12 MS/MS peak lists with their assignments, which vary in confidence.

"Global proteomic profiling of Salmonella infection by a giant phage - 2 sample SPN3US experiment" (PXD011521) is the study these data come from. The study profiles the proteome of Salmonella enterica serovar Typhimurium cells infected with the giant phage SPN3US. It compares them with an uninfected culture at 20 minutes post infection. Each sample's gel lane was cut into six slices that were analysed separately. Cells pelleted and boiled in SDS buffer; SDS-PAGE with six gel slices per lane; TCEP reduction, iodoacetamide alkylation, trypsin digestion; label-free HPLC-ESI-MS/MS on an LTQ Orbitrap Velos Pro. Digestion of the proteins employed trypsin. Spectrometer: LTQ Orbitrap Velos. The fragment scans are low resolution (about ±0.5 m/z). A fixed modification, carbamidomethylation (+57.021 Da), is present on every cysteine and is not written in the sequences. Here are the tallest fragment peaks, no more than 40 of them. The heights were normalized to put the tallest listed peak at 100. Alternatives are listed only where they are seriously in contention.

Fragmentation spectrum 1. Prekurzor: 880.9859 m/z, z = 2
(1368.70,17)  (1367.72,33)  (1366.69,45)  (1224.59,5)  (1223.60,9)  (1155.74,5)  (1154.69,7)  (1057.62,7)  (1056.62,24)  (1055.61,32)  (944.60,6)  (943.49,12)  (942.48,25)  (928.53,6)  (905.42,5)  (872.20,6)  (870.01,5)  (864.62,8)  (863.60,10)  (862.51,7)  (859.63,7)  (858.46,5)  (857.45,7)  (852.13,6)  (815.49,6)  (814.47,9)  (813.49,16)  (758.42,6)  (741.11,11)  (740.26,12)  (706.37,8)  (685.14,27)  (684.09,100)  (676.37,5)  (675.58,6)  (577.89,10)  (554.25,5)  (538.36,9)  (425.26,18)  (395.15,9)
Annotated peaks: y3 (425.26) | y4 (538.36) | y6 (813.49) | y7 (942.48) | y8 (1055.61) | y9 (1154.69) | y9^2+ (577.89) | y11 (1366.69) | y11^2+ (684.09) | y12^2+ (740.26) | b4 (395.15) | b7 (706.37) | b11 (1223.60) | precursor-H2O^2+ (872.20) | y6 M+1 (814.47) | y7 M+1 (943.49) | y8 M+1 (1056.62) | y9 M+1 (1155.74) | b11 M+1 (1224.59) | y11 M+1 (1367.72)
Possible sequences:
  LN[-17.0265]ALPDVLEQFIHLR, probability 0.70
Observed mass: 1759.957 Da

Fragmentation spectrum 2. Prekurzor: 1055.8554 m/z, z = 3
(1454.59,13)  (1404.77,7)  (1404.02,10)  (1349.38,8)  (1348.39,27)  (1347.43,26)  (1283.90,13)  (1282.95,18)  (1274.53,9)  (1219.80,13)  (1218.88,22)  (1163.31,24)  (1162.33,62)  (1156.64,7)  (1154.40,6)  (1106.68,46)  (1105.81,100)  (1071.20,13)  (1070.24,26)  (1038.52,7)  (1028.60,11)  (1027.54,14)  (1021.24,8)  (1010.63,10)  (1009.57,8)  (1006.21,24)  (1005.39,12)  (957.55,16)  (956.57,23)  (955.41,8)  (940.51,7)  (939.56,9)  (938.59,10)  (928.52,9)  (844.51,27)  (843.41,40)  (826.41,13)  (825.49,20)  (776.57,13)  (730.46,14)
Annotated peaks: y9 (1009.57) | y14^2+ (776.57) | y18^2+ (1005.39) | y20^2+ (1105.81) | y21^2+ (1162.33) | y22^2+ (1218.88) | y23^2+ (1282.95) | y24^2+ (1347.43) | y25^2+ (1404.02) | y26^2+ (1454.59) | b6 (730.46) | b7 (843.41) | b8 (956.57) | b9 (1027.54) | b10 (1156.64) | b7-H2O (825.49) | b8-H2O (938.59) | b9-NH3 (1010.63) | a8 (928.52) | y19^2+ or b19-H2O^2+ (1070.24) | b7-H2O M+1 (826.41) | b7 M+1 (844.51) | b8 M+1 (957.55) | b9 M+1 (1028.60)
Possible sequences:
  [+42.0106]-SETIEQLIAEDETLDANELGEILHAIEK, probability 0.40
Observed mass: 3164.544 Da

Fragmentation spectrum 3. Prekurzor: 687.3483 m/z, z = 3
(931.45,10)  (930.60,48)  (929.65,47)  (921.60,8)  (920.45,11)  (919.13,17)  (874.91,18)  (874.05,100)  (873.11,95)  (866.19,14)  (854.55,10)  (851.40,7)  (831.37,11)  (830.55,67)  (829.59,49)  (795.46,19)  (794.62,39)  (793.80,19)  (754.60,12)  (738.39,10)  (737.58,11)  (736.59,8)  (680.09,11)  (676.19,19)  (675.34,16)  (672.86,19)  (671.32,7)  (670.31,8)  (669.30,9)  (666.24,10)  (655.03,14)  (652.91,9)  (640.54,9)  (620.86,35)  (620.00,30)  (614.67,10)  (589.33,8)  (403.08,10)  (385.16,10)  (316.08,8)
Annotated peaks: -
Possible sequences: unidentified
Observed mass: 2059.023 Da

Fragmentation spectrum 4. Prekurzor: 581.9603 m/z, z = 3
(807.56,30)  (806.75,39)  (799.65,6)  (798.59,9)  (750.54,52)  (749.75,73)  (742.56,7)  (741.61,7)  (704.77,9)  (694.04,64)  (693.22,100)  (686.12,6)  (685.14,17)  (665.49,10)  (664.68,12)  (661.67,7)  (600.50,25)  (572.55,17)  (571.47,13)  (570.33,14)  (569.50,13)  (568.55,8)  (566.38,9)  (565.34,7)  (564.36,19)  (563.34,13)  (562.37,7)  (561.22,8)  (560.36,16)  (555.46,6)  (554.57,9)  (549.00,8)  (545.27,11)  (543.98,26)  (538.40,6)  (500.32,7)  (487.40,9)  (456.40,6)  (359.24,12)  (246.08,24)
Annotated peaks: y9^2+ (487.40) | y10^2+ (543.98) | y11^2+ (600.50) | y12^2+ (664.68) | y13^2+ (693.22) | y14^2+ (749.75) | y14^3+ (500.32) | y15^2+ (806.75) | y15^3+ (538.40) | b2 (246.08) | b3 (359.24) | b5 (545.27)
Possible sequences:
  MNIGQ[+0.9840]ILETHLGM[+15.9949]AAK, probability 0.90
  MNIGQ[+0.9840]ILETH[+15.9949]LGMAAK, probability 0.05
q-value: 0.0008
Observed mass: 1742.859 Da

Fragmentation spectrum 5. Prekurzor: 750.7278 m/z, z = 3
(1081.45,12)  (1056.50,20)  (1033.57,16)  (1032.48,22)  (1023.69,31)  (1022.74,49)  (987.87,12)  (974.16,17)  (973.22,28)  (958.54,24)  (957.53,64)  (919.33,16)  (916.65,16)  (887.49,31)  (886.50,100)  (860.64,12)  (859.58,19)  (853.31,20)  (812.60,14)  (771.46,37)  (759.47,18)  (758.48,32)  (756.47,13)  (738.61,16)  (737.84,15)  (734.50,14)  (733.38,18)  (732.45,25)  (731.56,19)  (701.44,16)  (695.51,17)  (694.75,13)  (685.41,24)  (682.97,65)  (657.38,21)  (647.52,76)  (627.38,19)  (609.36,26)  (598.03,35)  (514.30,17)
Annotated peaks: y7 (771.46) | y8 (886.50) | y9 (957.53) | y10 (1056.50) | y15^2+ (812.60) | b5 (514.30) | b6 (627.38) | b11^2+ (598.03) | b12^2+ (647.52) | b13^2+ (682.97) | y6-NH3 (657.38) | b6-H2O (609.36) | b14-H2O^2+ (731.56) | y8 M+1 (887.49) | y9 M+1 (958.54)
Possible sequences:
  [+42.0106]-IADATLPLDELVADPVEAVEK, probability 0.25
Observed mass: 2249.162 Da

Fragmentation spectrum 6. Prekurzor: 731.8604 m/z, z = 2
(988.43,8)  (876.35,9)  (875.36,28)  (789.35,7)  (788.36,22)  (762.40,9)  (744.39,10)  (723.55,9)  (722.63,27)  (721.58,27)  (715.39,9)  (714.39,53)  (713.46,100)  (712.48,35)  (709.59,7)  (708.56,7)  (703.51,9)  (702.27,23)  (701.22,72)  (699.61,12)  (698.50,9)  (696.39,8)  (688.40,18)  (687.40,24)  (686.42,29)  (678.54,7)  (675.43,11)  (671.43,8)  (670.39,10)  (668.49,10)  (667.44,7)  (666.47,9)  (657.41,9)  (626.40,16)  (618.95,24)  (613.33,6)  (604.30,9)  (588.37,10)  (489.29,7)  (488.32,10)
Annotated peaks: y4 (489.29) | y5 (604.30) | y6 (701.22) | y7 (788.36) | y8 (875.36) | y9 (988.43) | y11^2+ (618.95) | b5 (588.37) | b6 (675.43) | b7 (762.40) | b6-H2O (657.41) | b7-H2O (744.39) | y6 M+1 (702.27) | y7 M+1 (789.35) | y8 M+1 (876.35)
Possible sequences:
  LITM[+15.9949]ISSPN[+0.9840]GEQR, probability 0.45
  LITM[+15.9949]LSSPN[+0.9840]GEQR, probability 0.45
Observed mass: 1461.706 Da

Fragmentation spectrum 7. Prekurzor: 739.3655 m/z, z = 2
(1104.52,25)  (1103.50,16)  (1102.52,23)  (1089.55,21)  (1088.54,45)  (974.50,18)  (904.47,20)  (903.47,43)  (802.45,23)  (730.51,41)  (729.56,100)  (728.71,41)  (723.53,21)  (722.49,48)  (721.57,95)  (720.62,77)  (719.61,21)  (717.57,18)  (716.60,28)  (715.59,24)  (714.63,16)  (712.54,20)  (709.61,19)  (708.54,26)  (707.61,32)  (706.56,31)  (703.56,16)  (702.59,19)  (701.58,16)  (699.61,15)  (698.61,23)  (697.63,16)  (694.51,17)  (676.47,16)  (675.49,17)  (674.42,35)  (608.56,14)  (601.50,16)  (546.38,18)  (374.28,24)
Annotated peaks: y4 (546.38) | y5 (674.42) | y6 (802.45) | y7 (903.47) | y8 (974.50) | y9 (1088.54) | y10^2+ (601.50) | y5 M+1 (675.49) | y7 M+1 (904.47) | y9 M+1 (1089.55)
Possible sequences:
  M[+31.9898]LINATQQEELR, probability 0.90
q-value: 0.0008
Observed mass: 1476.716 Da

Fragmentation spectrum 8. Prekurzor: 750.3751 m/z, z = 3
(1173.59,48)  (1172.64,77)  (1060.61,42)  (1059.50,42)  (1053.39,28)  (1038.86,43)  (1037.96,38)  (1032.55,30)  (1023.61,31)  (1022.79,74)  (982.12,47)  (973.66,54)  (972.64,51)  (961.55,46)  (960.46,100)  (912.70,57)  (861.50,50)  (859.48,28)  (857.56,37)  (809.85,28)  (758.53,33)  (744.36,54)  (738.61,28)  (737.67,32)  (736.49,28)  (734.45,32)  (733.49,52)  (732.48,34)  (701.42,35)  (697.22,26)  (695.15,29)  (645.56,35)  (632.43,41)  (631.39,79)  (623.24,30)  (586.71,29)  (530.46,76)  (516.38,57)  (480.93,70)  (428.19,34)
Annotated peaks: y4 (516.38) | y5 (631.39) | y7 (857.56) | y8 (972.64) | y10^2+ (645.56) | y11^2+ (695.15) | y14^2+ (859.48) | y17^3+ (701.42) | b7 (861.50) | b8 (960.46) | b8^2+ (480.93) | b9 (1059.50) | b9^2+ (530.46) | b11^2+ (697.22) | b13^2+ (809.85) | b17^2+ (1037.96) | y5 M+1 (632.43) | b8 M+1 (961.55)
Possible sequences:
  M[+15.9949]VEREEAVVW[+31.9898]DILDEVIR, probability 0.90
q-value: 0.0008
Observed mass: 2248.103 Da

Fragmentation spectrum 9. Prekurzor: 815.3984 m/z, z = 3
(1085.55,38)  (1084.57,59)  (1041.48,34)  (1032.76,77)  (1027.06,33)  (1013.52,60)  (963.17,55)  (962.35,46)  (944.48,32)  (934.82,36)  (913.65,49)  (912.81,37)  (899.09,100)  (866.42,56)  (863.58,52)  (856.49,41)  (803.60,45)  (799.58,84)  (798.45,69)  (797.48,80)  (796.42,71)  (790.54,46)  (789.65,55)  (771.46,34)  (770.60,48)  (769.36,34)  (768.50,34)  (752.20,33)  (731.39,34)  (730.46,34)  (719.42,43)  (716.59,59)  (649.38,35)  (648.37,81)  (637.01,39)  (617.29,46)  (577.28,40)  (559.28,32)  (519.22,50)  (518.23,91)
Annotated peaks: y5 (577.28) | y6 (648.37) | y7 (719.42) | y8 (866.42) | y9 (1013.52) | y10 (1084.57) | b14^2+ (716.59) | b16^2+ (863.58) | b17^2+ (899.09) | b20^2+ (1041.48) | y6 M+1 (649.38) | y10 M+1 (1085.55)
Possible sequences:
  MIISADGTIDDDIAFFAATIESK, probability 0.85
Observed mass: 2443.173 Da

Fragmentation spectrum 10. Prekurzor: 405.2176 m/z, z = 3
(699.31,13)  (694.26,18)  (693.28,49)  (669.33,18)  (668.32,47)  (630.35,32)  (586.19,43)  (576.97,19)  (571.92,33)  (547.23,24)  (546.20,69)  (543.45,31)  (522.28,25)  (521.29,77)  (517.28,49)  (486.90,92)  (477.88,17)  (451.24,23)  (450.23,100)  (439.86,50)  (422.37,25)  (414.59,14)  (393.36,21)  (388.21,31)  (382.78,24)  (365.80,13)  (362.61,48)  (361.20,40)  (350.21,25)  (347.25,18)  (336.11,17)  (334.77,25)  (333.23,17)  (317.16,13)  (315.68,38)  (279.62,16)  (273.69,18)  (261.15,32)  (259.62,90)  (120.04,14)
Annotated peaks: y4 (450.23) | y5 (521.29) | y5^2+ (261.15) | y6 (668.32) | y6^2+ (334.77) | y8^2+ (439.86) | b3 (336.11) | b5 (546.20) | b5^2+ (273.69) | b6 (693.28) | b6^2+ (347.25) | b7^2+ (382.78) | immonium F (120.04) | y4 M+1 (451.24) | y5 M+1 (522.28) | b5 M+1 (547.23) | y6 M+1 (669.33) | b6 M+1 (694.26)
Possible sequences:
  [+26.0157]-DGHPLFAGFVK, probability 0.70
Observed mass: 1212.631 Da

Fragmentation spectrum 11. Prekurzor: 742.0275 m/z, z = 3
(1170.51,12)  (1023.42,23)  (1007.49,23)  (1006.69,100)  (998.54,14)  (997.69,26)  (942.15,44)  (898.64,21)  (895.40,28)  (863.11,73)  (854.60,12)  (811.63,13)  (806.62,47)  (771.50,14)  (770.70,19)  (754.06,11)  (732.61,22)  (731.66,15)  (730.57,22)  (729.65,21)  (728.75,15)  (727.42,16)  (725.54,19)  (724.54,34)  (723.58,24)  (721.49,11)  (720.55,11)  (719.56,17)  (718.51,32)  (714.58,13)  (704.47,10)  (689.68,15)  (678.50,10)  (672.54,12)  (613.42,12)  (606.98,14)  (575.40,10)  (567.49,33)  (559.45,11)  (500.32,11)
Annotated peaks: y11^2+ (606.98) | y12^2+ (678.50) | y14^2+ (770.70) | y15^2+ (806.62) | y16^2+ (863.11) | y17^2+ (898.64) | y18^2+ (942.15) | y19^2+ (1006.69) | b5 (500.32) | b6 (613.42) | b11^2+ (575.40) | b15^2+ (754.06) | b16^2+ (811.63) | y6 or b14^2+ (718.51)
Possible sequences:
  VLESAIANAE[+14.0157]HNDGADIDDLK, probability 0.80
  VLESAIANAEHND[+14.0157]GADIDDLK, probability 0.05
Observed mass: 2223.061 Da

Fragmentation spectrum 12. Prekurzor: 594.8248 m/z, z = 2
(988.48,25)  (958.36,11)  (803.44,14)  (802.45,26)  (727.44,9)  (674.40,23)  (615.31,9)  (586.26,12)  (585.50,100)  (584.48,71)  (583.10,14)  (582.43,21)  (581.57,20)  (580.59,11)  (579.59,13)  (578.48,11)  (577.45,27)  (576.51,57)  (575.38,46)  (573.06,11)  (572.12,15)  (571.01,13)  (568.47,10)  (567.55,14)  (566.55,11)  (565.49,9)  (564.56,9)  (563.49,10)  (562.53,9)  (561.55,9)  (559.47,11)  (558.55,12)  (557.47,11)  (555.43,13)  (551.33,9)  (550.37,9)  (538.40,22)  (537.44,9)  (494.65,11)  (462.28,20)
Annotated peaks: y4 (462.28) | y5 (575.38) | y6 (674.40) | y7 (802.45) | y9 (988.48) | y10^2+ (538.40) | b7 (727.44) | precursor-H2O^2+ (585.50) | y7 M+1 (803.44)
Possible sequences:
  LSN[+0.9840]AQVIDVTK, probability 0.50
  LSNAQ[+0.9840]VIDVTK, probability 0.45
Observed mass: 1187.635 Da